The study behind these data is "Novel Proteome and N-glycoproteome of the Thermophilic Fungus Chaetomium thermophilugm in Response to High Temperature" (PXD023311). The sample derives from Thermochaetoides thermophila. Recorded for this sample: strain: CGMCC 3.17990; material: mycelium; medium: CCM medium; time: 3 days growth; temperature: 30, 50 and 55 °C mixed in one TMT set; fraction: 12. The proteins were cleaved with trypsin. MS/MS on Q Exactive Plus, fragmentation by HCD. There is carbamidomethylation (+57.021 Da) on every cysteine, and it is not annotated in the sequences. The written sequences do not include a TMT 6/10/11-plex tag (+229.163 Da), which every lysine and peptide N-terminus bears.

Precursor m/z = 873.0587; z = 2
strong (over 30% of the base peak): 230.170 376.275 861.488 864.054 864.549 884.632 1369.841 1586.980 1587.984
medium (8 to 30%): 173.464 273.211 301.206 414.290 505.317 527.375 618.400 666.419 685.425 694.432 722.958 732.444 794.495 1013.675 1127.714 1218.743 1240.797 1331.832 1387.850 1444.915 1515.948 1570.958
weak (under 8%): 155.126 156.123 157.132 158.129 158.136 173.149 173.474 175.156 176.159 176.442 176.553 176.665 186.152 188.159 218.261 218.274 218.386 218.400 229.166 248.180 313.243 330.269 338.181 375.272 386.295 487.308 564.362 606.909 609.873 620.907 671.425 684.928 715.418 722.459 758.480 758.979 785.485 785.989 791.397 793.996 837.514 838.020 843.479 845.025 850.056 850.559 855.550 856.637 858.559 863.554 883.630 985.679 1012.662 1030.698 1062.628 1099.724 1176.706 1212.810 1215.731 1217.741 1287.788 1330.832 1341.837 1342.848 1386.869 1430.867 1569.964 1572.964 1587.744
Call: ALLKENLEK - firm, 99%
Modifications: only the fixed ones
Formula: C71[13C]12H144N15[15N]3O21
Calculated mass: 1744.1067 Da
Backbone bonds with an ion: 8 of 8
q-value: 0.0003
Source protein: Aspartate aminotransferase (CTHT_0000600, G0RYU4)
Position in protein: 347-355
Order not shown by the fragments: none
Fragment ions: 230.170: intact tag; 273.211: a1; 301.206: b1; 376.275: y1; 386.295: a2; 414.290: b2; 487.308: y2-H2O; 505.317: y2; 527.375: b3; 564.362: b6²⁺; 609.873: y6²⁺; 618.400: y3; 620.907: b7²⁺; 666.419: y7²⁺; 685.425: b8²⁺; 715.418: y4-NH3; 722.958: y8²⁺; 732.444: y4; 843.479: y5-H2O; 856.637: a4; 861.488: y5; 864.054: parent-H2O²⁺; 864.549: parent-NH3²⁺; 884.632: b4; 985.679: a5; 1013.675: b5; 1099.724: a6; 1127.714: b6; 1212.810: a7; 1218.743: y6; 1240.797: b7; 1331.832: y7; 1369.841: b8; 1444.915: y8